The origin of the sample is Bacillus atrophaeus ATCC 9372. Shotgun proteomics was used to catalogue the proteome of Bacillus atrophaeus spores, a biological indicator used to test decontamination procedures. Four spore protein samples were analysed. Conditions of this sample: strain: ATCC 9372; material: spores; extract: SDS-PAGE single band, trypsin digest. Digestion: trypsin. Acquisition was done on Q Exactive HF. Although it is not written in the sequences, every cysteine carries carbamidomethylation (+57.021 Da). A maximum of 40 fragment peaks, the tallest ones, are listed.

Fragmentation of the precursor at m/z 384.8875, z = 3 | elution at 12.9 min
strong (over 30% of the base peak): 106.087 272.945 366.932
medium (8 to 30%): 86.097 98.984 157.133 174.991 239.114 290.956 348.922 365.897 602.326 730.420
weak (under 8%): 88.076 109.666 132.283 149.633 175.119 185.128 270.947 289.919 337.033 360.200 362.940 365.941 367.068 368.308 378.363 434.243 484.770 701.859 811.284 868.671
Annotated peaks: y(1) (175.119), y(3) (360.200), y(5) (602.326), y(6) (730.420), y(7)++ (434.243), y(8)++ (484.770), b(2) (185.128), a(2) (157.133), immonium L/I (86.097)
Top candidate: AITHKEIGQR
Assignment confidence: very high
Modified residues: none | Calculated mass: 1151.6411 Da | Precursor error: -0.4 ppm | Matched intensity: 22% | Cleavages seen: 6 of 9 | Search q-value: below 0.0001 | From protein: Translation initiation factor IF-3 (infC, A0ABN3ZDV7) | Organism: Bacillus atrophaeus | Residues the ladder does not order: A1-I2, E6-I7, G8-Q9